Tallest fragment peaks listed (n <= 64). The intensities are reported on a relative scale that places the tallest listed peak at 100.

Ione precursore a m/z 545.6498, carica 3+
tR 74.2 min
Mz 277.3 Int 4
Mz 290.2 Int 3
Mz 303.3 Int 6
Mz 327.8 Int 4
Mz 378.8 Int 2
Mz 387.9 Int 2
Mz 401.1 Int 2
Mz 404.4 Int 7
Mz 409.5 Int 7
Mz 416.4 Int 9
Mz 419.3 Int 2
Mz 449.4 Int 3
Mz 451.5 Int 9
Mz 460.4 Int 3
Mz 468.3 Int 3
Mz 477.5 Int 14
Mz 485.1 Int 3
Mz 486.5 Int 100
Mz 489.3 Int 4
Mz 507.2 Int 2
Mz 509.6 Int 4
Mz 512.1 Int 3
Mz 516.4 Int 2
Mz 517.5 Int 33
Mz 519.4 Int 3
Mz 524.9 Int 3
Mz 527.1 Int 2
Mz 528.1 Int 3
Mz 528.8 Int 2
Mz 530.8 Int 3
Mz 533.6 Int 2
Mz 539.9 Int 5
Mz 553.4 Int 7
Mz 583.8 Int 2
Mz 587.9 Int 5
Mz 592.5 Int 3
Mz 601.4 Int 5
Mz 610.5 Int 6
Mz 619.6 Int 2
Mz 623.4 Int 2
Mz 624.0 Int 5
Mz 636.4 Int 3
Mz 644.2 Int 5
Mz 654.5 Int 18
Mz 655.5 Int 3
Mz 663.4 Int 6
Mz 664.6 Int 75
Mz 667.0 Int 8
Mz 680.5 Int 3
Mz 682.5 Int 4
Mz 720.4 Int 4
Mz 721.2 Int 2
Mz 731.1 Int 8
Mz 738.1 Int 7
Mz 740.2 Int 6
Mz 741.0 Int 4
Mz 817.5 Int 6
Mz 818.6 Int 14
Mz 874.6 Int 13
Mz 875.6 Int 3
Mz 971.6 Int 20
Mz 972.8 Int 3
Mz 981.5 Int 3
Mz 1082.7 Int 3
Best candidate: (tmtpro)-VLFPGYTHLQR
Probability correct: 0.99
Close rivals: none in contention
PTMs: a TMTpro tag on the N-terminus | Chemical formula: C71[13C]7H120N18[15N]2O18 | Error: +0.7 ppm | Matched intensity: 71% | Bonds covered: 10 of 10 | Protein: Argininosuccinate lyase (Asl, Q91YI0) | Residues: 153-163 | Taxon: Mus musculus
Fragment annotation:
303.3	y2
416.4	y3
553.4	y4
654.5	y5
327.8	y5++
817.5	y6
409.5	y6++
874.6	y7
971.6	y8
486.5	y8++
404.4	b1
517.5	b2
664.6	b3
818.6	b5
1082.7	b7
610.5	b8++
667.0	b9++
731.1	b10++
477.5	y8-H2O++
655.5	y5 13C
875.6	y7 13C
972.8	y8 13C

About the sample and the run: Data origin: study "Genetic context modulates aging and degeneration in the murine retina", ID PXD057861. organism=Mus musculus. Conditions of this sample: material: retina; mixed conditions: nine mouse strains at 4, 12 and 18 months, both sexes, plus pooled carrier channel. Protease used: trypsin. Mass spectrometer: Orbitrap Eclipse. Fragmentation method: CID. The fragment scans are low resolution (about ±0.5 m/z).